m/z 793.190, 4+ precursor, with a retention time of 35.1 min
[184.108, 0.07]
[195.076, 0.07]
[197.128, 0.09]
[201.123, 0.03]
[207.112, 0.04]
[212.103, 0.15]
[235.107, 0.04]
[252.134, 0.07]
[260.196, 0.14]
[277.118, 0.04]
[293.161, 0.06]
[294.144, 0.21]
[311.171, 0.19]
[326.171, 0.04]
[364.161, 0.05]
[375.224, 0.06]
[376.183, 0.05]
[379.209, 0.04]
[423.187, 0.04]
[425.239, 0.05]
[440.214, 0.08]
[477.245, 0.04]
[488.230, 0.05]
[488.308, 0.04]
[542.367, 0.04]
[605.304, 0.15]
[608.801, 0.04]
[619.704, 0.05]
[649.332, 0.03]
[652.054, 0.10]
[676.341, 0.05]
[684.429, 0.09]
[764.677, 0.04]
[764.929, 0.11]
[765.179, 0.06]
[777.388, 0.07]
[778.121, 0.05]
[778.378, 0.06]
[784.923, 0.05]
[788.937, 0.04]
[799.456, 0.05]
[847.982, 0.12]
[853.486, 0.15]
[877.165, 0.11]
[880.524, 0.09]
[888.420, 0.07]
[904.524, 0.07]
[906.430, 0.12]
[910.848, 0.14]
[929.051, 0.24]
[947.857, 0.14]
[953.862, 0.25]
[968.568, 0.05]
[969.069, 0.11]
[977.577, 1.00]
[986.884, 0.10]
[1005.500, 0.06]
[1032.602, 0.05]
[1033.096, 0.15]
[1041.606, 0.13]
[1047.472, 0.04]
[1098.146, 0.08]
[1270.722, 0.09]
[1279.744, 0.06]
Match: NPVETAPEHLQPPPVQRPTTAPKPVIDLK
Confidence: very high, 99%
Chemical formula: C143H233N39O42
Calculated mass: 3168.7295 Da
Matched intensity: 79%
Bond coverage: 16 of 28
Source protein: serine--tRNA ligase (CTHT_0007410, G0RYP4)
Taxon: Chaetomium thermophilum
Cleavage: one end was not made by the enzyme
Stretches of unproven order: P7-E8, P14-K23, P24-V25, L28-K29
Peak labels:
- y2, 260.196
- y3, 375.224
- y4, 488.308
- y6, 684.429
- y16^2, 880.524
- y17^2, 929.051
- y17^3, 619.704
- y18^2, 977.577
- y18^3, 652.054
- y19^2, 1041.606
- y20^2, 1098.146
- y21^3, 778.121
- y23^3, 853.486
- y24^3, 877.165
- y25^3, 910.848
- y26^3, 953.862
- y27^3, 986.884
- y28^4, 764.677
- b2, 212.103
- b3, 311.171
- b4, 440.214
- b9^2, 488.230
- b11^2, 608.801
- y18-H2O^2, 968.568
- y18-NH3^2, 969.069
- y19-H2O^2, 1032.602
- y19-NH3^2, 1033.096
- y23-H2O^2, 1270.722
- b2-NH3, 195.076
- b3-H2O, 293.161
- b3-NH3, 294.144
- b4-NH3, 423.187
- a2, 184.108
- precursor-NH3^4, 788.937
- int(PV), 197.128
- int(PVE), 326.171
- int(PEH), 364.161
- int(HLQ), 379.209
- int(PVID), 425.239
- int(PEHL), 477.245
- int(PEHLQ), 605.304
- y28^4 M+1, 764.929
- y28^4 M+2, 765.179

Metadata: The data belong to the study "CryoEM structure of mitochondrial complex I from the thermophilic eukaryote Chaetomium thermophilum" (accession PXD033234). The sample analysed here came from Thermochaetoides thermophila. Purified complex I reduced with TCEP, alkylated with IAA, digested on S-Trap, C18 desalted; nanoLC on 50 cm C18 column, 45 min gradient, Orbitrap Fusion Lumos data-dependent HCD. Recorded for this sample: material: purified mitochondrial complex I. The proteins underwent trypsin digestion. Acquisition: HCD on Orbitrap Fusion Lumos.